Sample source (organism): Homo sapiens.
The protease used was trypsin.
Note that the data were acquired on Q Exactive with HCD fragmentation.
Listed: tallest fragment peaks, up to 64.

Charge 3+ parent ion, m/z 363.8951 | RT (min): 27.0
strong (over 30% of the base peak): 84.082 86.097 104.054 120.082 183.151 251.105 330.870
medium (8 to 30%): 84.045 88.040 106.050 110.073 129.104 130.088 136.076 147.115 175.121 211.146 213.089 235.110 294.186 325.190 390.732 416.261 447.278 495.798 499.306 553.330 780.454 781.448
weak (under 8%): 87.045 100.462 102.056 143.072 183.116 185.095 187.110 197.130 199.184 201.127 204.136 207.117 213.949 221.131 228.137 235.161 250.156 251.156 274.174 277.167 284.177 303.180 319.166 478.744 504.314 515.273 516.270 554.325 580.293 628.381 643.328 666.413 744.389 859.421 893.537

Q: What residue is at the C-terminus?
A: R, arginine.

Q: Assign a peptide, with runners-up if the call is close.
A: VPINLHLQR
Probability: 0.99
Could also be: none found

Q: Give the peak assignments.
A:
imm. Q-NH3: 84.045
imm. L/I: 86.097
imm. H: 110.073
y1: 175.121
b2: 197.130
y4^2+: 277.167
y2: 303.180
y5-NH3^2+: 325.190
y8^3+: 330.870
y6^2+: 390.732
y3: 416.261
y7^2+: 447.278
y8^2+: 495.798
y4: 553.330
y5: 666.413
y6: 780.454
y7: 893.537